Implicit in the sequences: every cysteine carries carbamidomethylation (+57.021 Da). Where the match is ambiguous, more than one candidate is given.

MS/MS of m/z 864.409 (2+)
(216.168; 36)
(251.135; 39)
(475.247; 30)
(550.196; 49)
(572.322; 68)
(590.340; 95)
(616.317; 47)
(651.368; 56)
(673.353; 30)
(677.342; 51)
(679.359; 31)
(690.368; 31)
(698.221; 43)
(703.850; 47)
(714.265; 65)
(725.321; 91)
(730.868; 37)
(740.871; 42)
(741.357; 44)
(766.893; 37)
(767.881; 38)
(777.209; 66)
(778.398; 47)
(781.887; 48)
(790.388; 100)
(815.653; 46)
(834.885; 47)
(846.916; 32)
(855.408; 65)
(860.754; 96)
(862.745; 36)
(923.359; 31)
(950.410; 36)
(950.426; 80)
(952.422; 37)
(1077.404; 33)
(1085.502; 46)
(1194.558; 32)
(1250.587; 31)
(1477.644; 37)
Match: STSKSVSTPQSTGSAATM - 0.60
Observed mass: 1726.803 Da
Fragment assignments: 572.32 (b6-H2O), 616.32 (b13-NH3^2), 677.34 (b7), 703.85 (b15^2), 725.32 (y8), 730.87 (b16-NH3^2), 778.40 (b8), 855.41 (parent-H2O^2), 950.43 (y10)

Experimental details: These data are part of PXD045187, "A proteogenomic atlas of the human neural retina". Organism: Homo sapiens. Protein digestion was performed with chymotrypsin. Spectrometer: timsTOF Pro 2.